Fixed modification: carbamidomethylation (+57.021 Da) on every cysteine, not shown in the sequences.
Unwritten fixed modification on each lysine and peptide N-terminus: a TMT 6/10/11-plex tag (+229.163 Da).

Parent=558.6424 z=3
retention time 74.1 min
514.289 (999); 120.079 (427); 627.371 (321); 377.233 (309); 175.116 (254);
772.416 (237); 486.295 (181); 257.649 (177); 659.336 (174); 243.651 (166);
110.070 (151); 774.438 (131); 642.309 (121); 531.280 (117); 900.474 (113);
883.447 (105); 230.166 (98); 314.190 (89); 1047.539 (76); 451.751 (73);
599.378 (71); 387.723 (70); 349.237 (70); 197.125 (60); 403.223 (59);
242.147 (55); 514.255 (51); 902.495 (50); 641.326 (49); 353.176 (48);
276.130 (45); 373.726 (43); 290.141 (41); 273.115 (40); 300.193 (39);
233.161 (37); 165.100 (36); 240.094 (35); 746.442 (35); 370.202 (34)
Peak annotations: {"b2": 514.289, "imm F": 120.079, "b3": 627.371, "b1": 377.233, "y1": 175.116, "y6": 772.416, "a2": 486.295, "b2^2+": 257.649, "y5": 659.336, "imm H": 110.070, "b4": 774.438, "y5-NH3": 642.309, "y4": 531.280, "y7": 900.474, "y7-NH3": 883.447, "cleaved tag": 230.166, "b3^2+": 314.190, "y8": 1047.539, "b5^2+": 451.751, "a3": 599.378, "b4^2+": 387.723, "a1": 349.237, "y3": 403.223, "internal QL": 242.147, "y4-NH3": 514.255, "b5": 902.495, "y5-H2O": 641.326, "internal FQ": 276.130, "y2": 290.141, "y2-NH3": 273.115, "a4": 746.442, "internal QLQ": 370.202}
ID: FHLFQLQQLDR (0.99)
Mods: only the fixed ones
Elemental formula: C75[13C]4H121N20[15N]O19
Theoretical neutral mass: 1672.9252 Da
Precursor error: -11.8 ppm
Matched intensity: 91%
Bond coverage: 10 of 10
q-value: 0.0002
Precursor neutral mass: 1672.905 Da

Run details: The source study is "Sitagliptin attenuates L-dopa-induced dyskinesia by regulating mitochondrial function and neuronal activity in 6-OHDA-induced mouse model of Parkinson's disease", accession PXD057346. The sample was sourced from Mus musculus. Sample conditions: run type: fraction series; material: striatum; mixed conditions: vehicle + L-dopa and sitagliptin + L-dopa; fraction: fraction 03. Proteins were cut into peptides with trypsin. Instrument: Orbitrap Exploris 240 (fragmentation by HCD).